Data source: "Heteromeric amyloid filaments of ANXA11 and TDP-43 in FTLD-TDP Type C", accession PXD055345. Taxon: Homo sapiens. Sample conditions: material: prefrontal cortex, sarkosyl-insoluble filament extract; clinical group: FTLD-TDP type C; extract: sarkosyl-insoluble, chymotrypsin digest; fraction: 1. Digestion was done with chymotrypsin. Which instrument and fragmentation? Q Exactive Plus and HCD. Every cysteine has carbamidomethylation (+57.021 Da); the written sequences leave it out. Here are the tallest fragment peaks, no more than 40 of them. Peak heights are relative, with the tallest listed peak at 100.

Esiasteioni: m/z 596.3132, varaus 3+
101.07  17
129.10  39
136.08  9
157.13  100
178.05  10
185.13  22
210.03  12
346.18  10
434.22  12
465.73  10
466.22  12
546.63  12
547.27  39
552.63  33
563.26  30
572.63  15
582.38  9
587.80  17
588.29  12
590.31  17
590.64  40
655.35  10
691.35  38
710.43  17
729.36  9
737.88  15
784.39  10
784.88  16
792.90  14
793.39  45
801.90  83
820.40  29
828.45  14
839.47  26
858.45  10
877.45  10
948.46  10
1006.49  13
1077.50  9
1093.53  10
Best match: AIQRLQEQEKERQM (0.99)
Formula: C73H127N25O25S | Theoretical neutral mass: 1785.9156 Da | Mass error: +1.2 ppm | Explained intensity: 69% | Cleavages seen: 10 of 13 | Source protein: Hepatocyte growth factor-regulated tyrosine kinase substrate (HGS, O14964) | Cleavage: one end was not made by the enzyme
Ions assigned:
* 101.07 = imm. Q
* 157.13 = a2+
* 185.13 = b2+
* 346.18 = y5++
* 434.22 = y3+
* 465.73 = y7-H2O++
* 466.22 = y7-NH3++
* 563.26 = y4+
* 572.63 = y13+++
* 582.38 = b5+
* 590.31 = prec-H2O+++
* 590.64 = prec-NH3+++
* 691.35 = y5+
* 710.43 = b6+
* 729.36 = y11-NH3++
* 737.88 = y11++
* 792.90 = y12-H2O++
* 793.39 = y12-NH3++
* 801.90 = y12++
* 820.40 = y6+
* 839.47 = b7+
* 858.45 = y13++
* 948.46 = y7+
* 1077.50 = y8+